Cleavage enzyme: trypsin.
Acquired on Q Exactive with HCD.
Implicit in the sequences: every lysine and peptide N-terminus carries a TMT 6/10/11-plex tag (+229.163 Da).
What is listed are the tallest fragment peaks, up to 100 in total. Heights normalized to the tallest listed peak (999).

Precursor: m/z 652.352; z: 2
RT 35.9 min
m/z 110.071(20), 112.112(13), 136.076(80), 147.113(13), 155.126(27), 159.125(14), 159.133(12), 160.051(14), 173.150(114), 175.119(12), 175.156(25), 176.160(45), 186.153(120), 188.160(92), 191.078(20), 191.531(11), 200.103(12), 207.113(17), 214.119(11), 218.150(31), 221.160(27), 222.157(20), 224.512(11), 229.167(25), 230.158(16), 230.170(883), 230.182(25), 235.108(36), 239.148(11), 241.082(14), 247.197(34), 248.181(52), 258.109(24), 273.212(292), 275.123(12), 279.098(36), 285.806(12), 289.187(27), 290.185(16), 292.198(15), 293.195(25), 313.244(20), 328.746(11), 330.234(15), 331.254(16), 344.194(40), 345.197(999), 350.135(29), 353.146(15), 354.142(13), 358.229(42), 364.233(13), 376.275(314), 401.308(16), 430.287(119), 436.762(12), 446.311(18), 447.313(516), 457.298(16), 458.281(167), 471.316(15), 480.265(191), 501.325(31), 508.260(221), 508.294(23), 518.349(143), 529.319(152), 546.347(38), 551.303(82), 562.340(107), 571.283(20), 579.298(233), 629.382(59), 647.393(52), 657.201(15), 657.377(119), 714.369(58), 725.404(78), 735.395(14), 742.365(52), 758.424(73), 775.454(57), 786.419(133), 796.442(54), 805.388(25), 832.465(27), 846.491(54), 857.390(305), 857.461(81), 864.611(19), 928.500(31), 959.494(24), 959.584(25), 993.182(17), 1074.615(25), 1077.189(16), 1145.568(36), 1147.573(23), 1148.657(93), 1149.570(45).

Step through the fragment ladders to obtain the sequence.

From precursor m/z 652.352 and charge 2+, the neutral mass comes to 1302.689 Da.

y series, C-terminal end first, starting from the mass of water plus a proton (19.018):
y1 376.275: +357.257 = K(+229.16)
y2 447.313: +71.038 = A
y3 562.340: +115.027 = D
y4 725.404: +163.064 = Y
y5 796.442: +71.038 = A
From the last y ion to the intact peptide (MH+): 507.25 = a gap (could be D + Y, or F + M, or M + M(+15.99), after taking off the terminal +229.16, in either order)

Here is the b series, read from the N-terminus and starting from a proton (1.007):
b1 345.197: +344.190 = D with the terminal +229.16
b2 508.260: +163.063 = Y
b3 579.298: +71.038 = A
b4 742.365: +163.067 = Y
b5 857.390: +115.025 = D
From the last b ion to the whole peptide (MH+, less water): 428.30 = a gap (could be A + K(+229.16), in either order)

The matched peptide is DYAYDAK, calculated mass 1302.686 Da.

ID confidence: very high, 99%
What each peak is:
ion	m/z
b1	345.197
whole tag	230.170
y2	447.313
y1	376.275
b5	857.390
b3	579.298
b2	508.260
a2	480.265
y2-NH3	430.287
y3	562.340
a3	551.303
Y immonium	136.076
y4	725.404
a4	714.369
y5	796.442
b4	742.365
int. YA	235.108
int. YD	279.098
int. AYD	350.135
int. YA-CO	207.113
Looks chimeric with: DIAQEAAK, charge 2, m/z 652.39; its peaks: b2 458.281, y3 518.349, b3 529.319, y4 647.393, b4 657.377, y5 775.454, b5 786.419, y6 846.491, b6 857.461, b7 928.500